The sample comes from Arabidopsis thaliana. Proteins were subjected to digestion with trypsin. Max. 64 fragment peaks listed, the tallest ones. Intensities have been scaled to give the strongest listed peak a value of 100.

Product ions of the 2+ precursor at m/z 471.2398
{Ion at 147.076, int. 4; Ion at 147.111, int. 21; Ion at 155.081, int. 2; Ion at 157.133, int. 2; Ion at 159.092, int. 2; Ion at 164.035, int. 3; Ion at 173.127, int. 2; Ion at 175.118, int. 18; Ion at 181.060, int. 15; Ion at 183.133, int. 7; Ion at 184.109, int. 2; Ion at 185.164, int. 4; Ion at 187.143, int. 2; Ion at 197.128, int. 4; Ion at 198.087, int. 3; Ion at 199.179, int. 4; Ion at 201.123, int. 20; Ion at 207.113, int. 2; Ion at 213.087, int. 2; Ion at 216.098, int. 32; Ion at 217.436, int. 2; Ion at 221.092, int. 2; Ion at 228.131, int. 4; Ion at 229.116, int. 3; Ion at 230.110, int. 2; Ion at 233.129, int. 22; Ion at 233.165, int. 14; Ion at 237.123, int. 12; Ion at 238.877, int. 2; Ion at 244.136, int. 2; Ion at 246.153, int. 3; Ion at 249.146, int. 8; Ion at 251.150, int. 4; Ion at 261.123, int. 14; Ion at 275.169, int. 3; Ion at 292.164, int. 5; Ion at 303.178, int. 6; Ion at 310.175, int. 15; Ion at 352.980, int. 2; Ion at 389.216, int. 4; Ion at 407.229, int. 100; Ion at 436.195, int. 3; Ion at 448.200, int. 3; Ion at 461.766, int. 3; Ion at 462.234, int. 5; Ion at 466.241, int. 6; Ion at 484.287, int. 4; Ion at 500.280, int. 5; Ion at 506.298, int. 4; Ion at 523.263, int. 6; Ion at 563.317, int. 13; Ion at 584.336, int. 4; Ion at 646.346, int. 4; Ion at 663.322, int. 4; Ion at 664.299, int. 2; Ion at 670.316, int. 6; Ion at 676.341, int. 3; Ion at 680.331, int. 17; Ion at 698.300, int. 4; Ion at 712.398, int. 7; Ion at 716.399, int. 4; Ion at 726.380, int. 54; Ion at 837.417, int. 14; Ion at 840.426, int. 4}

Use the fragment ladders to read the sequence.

Given a precursor m/z of 471.2398 and a charge of 2+, the neutral mass equals 940.465 Da.

y series, C-terminal end first, starting from the mass of water plus a proton (19.018):
y1 147.111: +128.093 = K
y2 310.175: +163.064 = Y
y3 407.229: +97.054 = P
y4 506.298: +99.069 = V
y5 563.317: +57.019 = G
y6 726.380: +163.063 = Y
Beyond the last y ion, up to the whole peptide (MH+): 215.09 = a mass that would fit N + T, or Q + S

That gives [215.09 Da]YGVPYK; these steps do not settle the rest.

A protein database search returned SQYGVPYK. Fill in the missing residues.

SQ accounts for the 215.09 gap (calc. 215.091).
Peptide mass: 940.465 Da (calculated).

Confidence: near certain, 99%
Identified fragments:
m/z 147.11: y1
m/z 197.13: VP internal
m/z 198.09: b2-H2O
m/z 216.10: b2
m/z 221.09: YG internal
m/z 233.13: PY-CO internal
m/z 261.12: PY internal
m/z 292.16: y2-H2O
m/z 310.18: y2
m/z 389.22: y3-H2O
m/z 407.23: y3
m/z 462.23: parent-H2O++
m/z 506.30: y4
m/z 563.32: y5
m/z 726.38: y6
m/z 837.42: y7-NH3